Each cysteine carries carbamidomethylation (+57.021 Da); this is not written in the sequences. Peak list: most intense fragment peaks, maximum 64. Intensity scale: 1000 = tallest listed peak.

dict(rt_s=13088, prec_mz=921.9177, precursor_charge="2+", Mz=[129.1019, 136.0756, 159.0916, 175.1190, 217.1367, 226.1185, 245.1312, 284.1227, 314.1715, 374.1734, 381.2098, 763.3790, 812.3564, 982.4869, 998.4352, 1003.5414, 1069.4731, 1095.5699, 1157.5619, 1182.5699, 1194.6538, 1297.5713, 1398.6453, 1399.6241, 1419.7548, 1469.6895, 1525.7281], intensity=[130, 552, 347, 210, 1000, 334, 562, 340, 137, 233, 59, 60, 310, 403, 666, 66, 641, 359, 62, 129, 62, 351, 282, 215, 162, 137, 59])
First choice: MLEATDLAWCAAESFK (90%)
Elemental formula: C81H123N19O26S2 | Calculated mass: 1841.8328 Da | Precursor mass error: -6.5 ppm | Bond coverage: 9 of 15 | Protein: Coenzyme A biosynthesis bifunctional protein CoaBC (dfp, Q88C96) | Residues: 167-182
Explained peaks:
217.1367: a2
998.4352: y8
1069.4731: y9
245.1312: b2
1297.5713: y11
159.0916: immonium W
812.3564: y7
1398.6453: y12
374.1734: b3
1469.6895: y13
314.1715: int(LEA)
129.1019: y1-18
1182.5699: y10
381.2098: y3

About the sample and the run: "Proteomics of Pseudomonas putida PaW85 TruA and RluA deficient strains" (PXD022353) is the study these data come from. The sample derives from Pseudomonas putida KT2440. Sample conditions: strain: PaW85 (KT2440 isogenic); material: whole cells; genotype: wild type; medium: M9 glucose + casamino acids; time: mid-log phase. Proteolytic enzyme: trypsin. The instrument was LTQ Orbitrap XL.